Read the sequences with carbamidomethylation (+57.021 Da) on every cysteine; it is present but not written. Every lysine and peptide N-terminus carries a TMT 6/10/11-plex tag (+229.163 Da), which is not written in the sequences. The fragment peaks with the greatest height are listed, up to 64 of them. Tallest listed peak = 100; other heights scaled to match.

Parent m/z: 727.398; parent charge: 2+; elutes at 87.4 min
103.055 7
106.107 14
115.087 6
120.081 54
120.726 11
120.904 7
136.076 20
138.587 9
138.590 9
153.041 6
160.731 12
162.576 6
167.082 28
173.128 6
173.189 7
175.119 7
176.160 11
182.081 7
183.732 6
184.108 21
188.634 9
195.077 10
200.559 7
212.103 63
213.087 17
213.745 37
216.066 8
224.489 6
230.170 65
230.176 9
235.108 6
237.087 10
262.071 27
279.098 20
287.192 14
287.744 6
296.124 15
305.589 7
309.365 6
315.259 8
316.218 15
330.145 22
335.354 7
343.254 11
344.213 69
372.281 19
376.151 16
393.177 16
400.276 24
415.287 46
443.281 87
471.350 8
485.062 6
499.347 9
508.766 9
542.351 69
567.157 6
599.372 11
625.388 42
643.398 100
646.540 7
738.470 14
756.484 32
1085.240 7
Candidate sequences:
- NVVTIFSAPNY (prob. 99%)
PTMs: only the fixed ones
Formula: C65[13C]4H105N14[15N]O19
Calculated monoisotopic mass: 1452.7816 Da
Bond coverage: 8 of 10
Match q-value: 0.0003
Protein match: Serine/threonine-protein phosphatase PP2A (mts, P23696)
Species: Drosophila melanogaster
Precursor neutral mass: 1452.781 Da
Peptide ends: one end was not made by the enzyme
Annotation: 120.081 is immonium F, 136.076 is immonium Y, 182.081 is y1, 184.108 is PN-CO internal, 212.103 is PN internal, 230.170 is tag ion, 235.108 is FS internal, 279.098 is y2-NH3, 296.124 is y2, 316.218 is a1, 344.213 is b1, 376.151 is y3-NH3, 393.177 is y3, 415.287 is a2, 443.281 is b2, 542.351 is b3, 625.388 is b4-H2O, 643.398 is b4, 738.470 is b5-H2O, 756.484 is b5

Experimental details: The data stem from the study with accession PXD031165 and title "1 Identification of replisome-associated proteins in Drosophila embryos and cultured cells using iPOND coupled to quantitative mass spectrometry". The biological material was derived from Drosophila melanogaster. Recorded for this sample: material: whole embryos; time: 3-5 h after egg laying (post-MZT); extract: iPOND streptavidin pull-down of EdU-labelled nascent chromatin; multiplexed conditions: EdU pulse and thymidine chase replicates. For digestion, trypsin was used. Dissociation method: HCD.